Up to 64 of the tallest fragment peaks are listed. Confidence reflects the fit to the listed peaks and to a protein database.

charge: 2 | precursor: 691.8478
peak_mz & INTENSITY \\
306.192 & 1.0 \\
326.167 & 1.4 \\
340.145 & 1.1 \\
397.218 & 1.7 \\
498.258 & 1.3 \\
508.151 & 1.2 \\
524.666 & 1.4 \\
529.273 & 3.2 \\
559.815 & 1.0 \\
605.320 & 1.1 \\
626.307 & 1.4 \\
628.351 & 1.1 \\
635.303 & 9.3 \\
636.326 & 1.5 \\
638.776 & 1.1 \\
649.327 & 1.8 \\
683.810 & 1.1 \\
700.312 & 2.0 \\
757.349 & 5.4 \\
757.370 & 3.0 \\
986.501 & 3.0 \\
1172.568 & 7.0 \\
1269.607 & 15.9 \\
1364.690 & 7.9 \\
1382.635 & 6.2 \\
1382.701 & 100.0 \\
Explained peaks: 700.312: y5, 757.349: y6, 986.501: y8, 529.273: y9++, 1172.568: y10, 1269.607: y11, 635.303: y11++, 326.167: b3, 397.218: b4, 498.258: b5, 626.307: y11-H2O++, 1382.701: parent
Leading candidate: LPDATKGC[Carbamidomethyl]DHLR
Probability correct: 99%
Not ruled out: none
Modifications: carbamidomethylation on C8; Theoretical neutral mass: 1381.6772 Da; Share of listed intensity explained: 83%; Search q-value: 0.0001

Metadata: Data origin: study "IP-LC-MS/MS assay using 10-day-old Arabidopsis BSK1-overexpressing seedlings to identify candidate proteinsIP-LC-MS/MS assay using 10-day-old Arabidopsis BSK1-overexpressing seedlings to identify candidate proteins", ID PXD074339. Taxonomy: Arabidopsis thaliana. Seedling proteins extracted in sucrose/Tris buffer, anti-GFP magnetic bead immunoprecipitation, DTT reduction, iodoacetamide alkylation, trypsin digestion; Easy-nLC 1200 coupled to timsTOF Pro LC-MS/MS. Sample details: material: seedlings; time: 10 days; extract: anti-GFP immunoprecipitation. Proteolysis: trypsin. Data were collected with CID fragmentation on timsTOF Pro.